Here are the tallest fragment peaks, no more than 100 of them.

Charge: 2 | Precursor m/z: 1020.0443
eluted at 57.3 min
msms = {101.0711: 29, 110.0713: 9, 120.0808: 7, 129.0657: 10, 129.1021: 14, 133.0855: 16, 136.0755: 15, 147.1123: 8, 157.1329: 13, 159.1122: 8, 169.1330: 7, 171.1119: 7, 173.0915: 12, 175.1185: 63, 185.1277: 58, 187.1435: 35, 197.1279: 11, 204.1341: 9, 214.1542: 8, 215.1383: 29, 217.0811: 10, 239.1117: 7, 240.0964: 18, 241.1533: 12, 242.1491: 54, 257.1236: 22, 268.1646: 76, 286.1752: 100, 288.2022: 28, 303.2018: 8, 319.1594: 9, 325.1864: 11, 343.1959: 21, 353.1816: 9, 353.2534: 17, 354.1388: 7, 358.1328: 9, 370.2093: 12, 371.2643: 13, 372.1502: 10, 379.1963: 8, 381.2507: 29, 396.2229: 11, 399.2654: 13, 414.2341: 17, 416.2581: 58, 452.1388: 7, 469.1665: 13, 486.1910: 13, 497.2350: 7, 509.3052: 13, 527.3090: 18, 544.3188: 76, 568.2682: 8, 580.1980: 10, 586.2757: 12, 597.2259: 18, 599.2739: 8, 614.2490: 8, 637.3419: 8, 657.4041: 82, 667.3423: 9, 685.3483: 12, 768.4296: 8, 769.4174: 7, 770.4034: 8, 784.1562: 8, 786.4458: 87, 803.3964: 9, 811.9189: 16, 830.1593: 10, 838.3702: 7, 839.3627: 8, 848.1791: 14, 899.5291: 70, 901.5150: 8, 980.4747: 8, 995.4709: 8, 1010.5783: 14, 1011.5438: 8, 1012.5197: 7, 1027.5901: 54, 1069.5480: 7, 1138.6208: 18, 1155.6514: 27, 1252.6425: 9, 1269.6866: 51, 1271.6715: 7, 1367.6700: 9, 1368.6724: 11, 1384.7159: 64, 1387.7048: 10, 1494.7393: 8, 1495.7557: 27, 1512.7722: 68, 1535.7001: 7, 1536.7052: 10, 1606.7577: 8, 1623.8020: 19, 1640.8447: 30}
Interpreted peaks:
175.1185  y1 +R
288.2022  y2 +L
416.2581  y3 +Q
544.3188  y4 +Q
657.4041  y5 +L
786.4458  y6 +E
899.5291  y7 +L
1027.5901  y8 +Q
1155.6514  y9 +Q
1269.6866  y10 +N
1384.7159  y11 +D
1512.7722  y12 +Q
1640.8447  y13 +Q
185.1277  b2 +IA
286.1752  b3 +T
770.4034  b7
1495.7557  b13
768.4296  y6-H2O
769.4174  y6-NH3
1138.6208  y9-NH3
811.9189  y13-H2O 2+
268.1646  b3-H2O
381.2507  b4-H2O
509.3052  b5-H2O
995.4709  b9-NH3
157.1329  a2
173.0915  int(AT)
187.1435  int(TL-CO)
197.1279  int(TL-H2O)
214.1542  int(LQ-CO)
215.1383  int(TL)
242.1491  int(LQ)
257.1236  int(QQ)
325.1864  int(TLQ-H2O)
343.1959  int(TLQ)
358.1328  int(QDN)
370.2093  int(LQQ)
372.1502  int(QQD)
414.2341  int(ATLQ)
486.1910  int(QQDN)
101.0711  imm Q
Ranked matches:
1. IATLQQDNQQLELQQLR, 99%
Modified residues: none
Formula: C86H147N27O30
Calculated mass: 2038.0807 Da
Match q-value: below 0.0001
Taxon: Drosophila melanogaster
Residues whose order the peaks leave open: I1-A2

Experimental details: Source species: Drosophila melanogaster. The peptides result from digestion with trypsin. The spectra come from Q Exactive, and fragmentation was by HCD.